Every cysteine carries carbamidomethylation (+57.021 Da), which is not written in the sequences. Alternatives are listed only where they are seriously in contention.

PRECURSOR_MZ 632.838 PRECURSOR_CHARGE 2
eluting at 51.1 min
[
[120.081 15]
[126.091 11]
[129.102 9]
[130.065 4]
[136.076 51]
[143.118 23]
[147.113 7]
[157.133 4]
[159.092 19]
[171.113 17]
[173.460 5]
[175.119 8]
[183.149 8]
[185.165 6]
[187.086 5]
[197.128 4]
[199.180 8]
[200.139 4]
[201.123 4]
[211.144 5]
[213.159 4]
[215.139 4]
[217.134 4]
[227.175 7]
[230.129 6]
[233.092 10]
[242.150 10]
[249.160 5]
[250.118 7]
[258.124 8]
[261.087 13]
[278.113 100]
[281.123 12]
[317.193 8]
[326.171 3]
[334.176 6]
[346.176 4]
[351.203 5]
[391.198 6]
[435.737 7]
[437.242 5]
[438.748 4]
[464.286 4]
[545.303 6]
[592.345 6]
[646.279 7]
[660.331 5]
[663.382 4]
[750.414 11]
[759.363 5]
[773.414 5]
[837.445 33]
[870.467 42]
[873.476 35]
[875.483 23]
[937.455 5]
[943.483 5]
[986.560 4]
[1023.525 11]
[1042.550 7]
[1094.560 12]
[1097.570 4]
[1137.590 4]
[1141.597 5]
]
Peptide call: AVAWSSAGALGFK
Posterior probability: 99%
PTMs: none
Molecular formula: C59H89N15O16
Calculated mass: 1263.6612 Da
Matched intensity: 28%
Bond coverage: 9 of 12
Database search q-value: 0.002
Measured neutral mass: 1263.661 Da
Residues the ladder does not order: A1-V2, G8-A9, G11-F12
Explained peaks:
[
[120.081 15] "immonium F"
[126.091 11] "unassigned"
[129.102 9] "y1-H2O"
[130.065 4] "unassigned"
[136.076 51] "unassigned"
[143.118 23] "a2"
[147.113 7] "y1"
[157.133 4] "unassigned"
[159.092 19] "immonium W"
[171.113 17] "b2"
[173.460 5] "unassigned"
[175.119 8] "unassigned"
[183.149 8] "unassigned"
[185.165 6] "unassigned"
[187.086 5] "unassigned"
[197.128 4] "unassigned"
[199.180 8] "unassigned"
[200.139 4] "unassigned"
[201.123 4] "unassigned"
[211.144 5] "unassigned"
[213.159 4] "unassigned"
[215.139 4] "unassigned"
[217.134 4] "unassigned"
[227.175 7] "unassigned"
[230.129 6] "unassigned"
[233.092 10] "unassigned"
[242.150 10] "b3"
[249.160 5] "unassigned"
[250.118 7] "unassigned"
[258.124 8] "unassigned"
[261.087 13] "unassigned"
[278.113 100] "unassigned"
[281.123 12] "unassigned"
[317.193 8] "unassigned"
[326.171 3] "unassigned"
[334.176 6] "y3-NH3"
[346.176 4] "unassigned"
[351.203 5] "y3"
[391.198 6] "unassigned"
[435.737 7] "unassigned"
[437.242 5] "unassigned"
[438.748 4] "unassigned"
[464.286 4] "y4"
[545.303 6] "unassigned"
[592.345 6] "y6"
[646.279 7] "unassigned"
[660.331 5] "unassigned"
[663.382 4] "y7"
[750.414 11] "y8"
[759.363 5] "unassigned"
[773.414 5] "unassigned"
[837.445 33] "y9"
[870.467 42] "unassigned"
[873.476 35] "unassigned"
[875.483 23] "unassigned"
[937.455 5] "unassigned"
[943.483 5] "unassigned"
[986.560 4] "unassigned"
[1023.525 11] "y10"
[1042.550 7] "unassigned"
[1094.560 12] "y11"
[1097.570 4] "unassigned"
[1137.590 4] "unassigned"
[1141.597 5] "unassigned"
]

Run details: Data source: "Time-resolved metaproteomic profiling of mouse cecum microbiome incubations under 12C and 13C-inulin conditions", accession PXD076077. Proteins were cut into peptides with trypsin. Setup: Orbitrap Fusion, HCD.